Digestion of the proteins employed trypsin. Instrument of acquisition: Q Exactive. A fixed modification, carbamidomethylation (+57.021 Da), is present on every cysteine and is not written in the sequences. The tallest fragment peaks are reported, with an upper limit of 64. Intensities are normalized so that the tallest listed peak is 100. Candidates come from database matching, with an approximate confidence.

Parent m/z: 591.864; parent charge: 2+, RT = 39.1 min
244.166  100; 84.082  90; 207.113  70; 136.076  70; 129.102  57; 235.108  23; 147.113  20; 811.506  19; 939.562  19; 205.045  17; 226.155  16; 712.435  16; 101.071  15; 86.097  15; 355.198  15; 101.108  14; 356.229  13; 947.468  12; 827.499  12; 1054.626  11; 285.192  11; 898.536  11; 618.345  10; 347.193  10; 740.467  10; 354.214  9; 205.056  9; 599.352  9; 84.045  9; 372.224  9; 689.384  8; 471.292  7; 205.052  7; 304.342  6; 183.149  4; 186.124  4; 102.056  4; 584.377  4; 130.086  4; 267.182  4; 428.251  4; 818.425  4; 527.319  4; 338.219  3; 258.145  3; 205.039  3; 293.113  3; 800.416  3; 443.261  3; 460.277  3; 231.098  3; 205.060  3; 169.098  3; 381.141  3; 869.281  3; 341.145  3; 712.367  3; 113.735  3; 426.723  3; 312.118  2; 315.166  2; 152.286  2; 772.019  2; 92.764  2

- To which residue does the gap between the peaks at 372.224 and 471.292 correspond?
  Measured gap 99.068 versus residue mass 99.068: a match to valine (V).

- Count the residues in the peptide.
  Peptide length = 12 residues.

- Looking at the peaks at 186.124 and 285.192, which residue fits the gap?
  gap=99.068; residue=valine (V); residue mass=99.068

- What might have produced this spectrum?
  KGVASGVLVQPK (prob. 99%)

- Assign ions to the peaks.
  147.11,y1 +K
244.17,y2 +P
372.22,y3 +Q
471.29,y4 +V
584.38,y5 +L
740.47,y7 +GV
827.50,y8 +S
898.54,y9 +A
1054.63,y11 +GV
186.12,b2 +KG
285.19,b3 +V
356.23,b4 +A
443.26,b5 +S
599.35,b7 +GV
712.44,b8 +L
811.51,b9 +V
939.56,b10 +Q
129.10,y1-H2O
130.09,y1-NH3
226.16,y2-H2O
354.21,y3-H2O
355.20,y3-NH3
169.10,b2-NH3
267.18,b3-H2O
338.22,b4-H2O
101.11,a1
258.15,internal VAS
315.17,internal GVAS
84.05,Q-NH3 immonium
84.08,K-NH3 immonium
86.10,L/I immonium
101.07,Q immonium

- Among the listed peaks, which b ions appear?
  b2, b3, b4, b5, b7, b8, b9 and b10.

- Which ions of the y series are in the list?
  y1, y2, y3, y4, y5, y7, y8, y9 and y11.

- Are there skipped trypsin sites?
  n = 1; after K1.

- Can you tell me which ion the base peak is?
  The peak at m/z 244.166 is y2: the last 2 residues (PK), charge 1+.